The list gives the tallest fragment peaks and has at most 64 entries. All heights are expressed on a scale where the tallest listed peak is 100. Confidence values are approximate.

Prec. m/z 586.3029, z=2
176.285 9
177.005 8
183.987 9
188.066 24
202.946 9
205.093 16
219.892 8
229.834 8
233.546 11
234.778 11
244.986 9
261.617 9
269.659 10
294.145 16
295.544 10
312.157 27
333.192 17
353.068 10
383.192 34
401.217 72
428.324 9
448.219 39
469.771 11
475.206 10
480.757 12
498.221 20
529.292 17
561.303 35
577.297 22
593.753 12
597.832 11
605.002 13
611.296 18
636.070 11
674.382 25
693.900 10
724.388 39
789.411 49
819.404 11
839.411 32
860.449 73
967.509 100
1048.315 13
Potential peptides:
- DPVADLLDKW - very strong, 99%
Molecular formula: C54H82N12O17
Calculated monoisotopic mass: 1170.5921 Da
Precursor error: -0.7 ppm
Share of listed intensity explained: 61%
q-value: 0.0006
Organism: Homo sapiens
Precursor neutral mass: 1170.591 Da
What each peak is: 205.09 y1 | 294.15 b3-18 | 312.16 b3 | 333.19 y2 | 383.19 b4 | 448.22 y3 | 498.22 b5 | 561.30 y4 | 577.30 precursor-18^2 | 611.30 b6 | 674.38 y5 | 724.39 b7 | 789.41 y6 | 839.41 b8 | 860.45 y7 | 967.51 b9

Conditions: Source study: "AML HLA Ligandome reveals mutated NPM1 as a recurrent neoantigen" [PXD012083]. Source organism: Homo sapiens. Sample conditions: material: peripheral blood mononuclear cells; clinical group: acute myeloid leukemia; extract: HLA-bound peptides (immunoprecipitation). The peptides were not produced by a protease digestion step. Ions fragmented via CID.